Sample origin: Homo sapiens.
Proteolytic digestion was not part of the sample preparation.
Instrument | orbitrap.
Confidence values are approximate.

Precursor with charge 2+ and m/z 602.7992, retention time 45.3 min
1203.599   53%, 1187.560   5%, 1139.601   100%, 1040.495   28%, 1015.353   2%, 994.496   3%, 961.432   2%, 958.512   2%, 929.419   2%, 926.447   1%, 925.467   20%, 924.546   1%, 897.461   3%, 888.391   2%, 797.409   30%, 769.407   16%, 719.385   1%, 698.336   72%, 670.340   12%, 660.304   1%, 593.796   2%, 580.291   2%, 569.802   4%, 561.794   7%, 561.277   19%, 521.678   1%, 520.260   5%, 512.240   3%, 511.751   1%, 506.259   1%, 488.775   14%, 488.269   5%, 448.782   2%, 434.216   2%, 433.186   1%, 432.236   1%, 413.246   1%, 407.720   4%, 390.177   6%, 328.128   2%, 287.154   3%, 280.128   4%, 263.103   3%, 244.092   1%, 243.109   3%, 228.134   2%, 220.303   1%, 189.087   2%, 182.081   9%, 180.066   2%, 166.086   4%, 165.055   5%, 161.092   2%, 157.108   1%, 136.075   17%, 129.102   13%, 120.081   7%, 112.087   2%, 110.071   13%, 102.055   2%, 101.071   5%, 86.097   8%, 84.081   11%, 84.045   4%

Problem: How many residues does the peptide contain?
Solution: Its length is 9 residues.

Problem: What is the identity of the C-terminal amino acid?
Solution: Phenylalanine, F.

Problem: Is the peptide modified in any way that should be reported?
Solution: No, there is none to report.

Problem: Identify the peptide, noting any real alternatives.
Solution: RQFEHVQNF, 0.99

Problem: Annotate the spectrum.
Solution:
84.045  immonium E-H2O
101.071  immonium Q
102.055  immonium E
110.071  immonium H
112.087  immonium R-NH3
120.081  immonium F
166.086  y1
263.103  y2-NH3
280.128  y2
390.177  y3-H2O
432.236  b3
511.751  b8-NH3(2+)
520.260  b8(2+)
561.277  b4
593.796  precursor-H2O(2+)
670.340  a5
698.336  b5
769.407  a6
797.409  b6
925.467  b7

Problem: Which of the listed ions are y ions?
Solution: y1 and y2.

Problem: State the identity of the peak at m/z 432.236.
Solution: The peak at m/z 432.236 is the ion b3, which here means the first 3 residues (RQF), charge 1+.

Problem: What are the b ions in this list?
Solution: b3, b4, b5, b6, b7 and b8.

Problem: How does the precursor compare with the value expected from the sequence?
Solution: Calculation gives m/z 602.7965, hence an error of +4.4 ppm.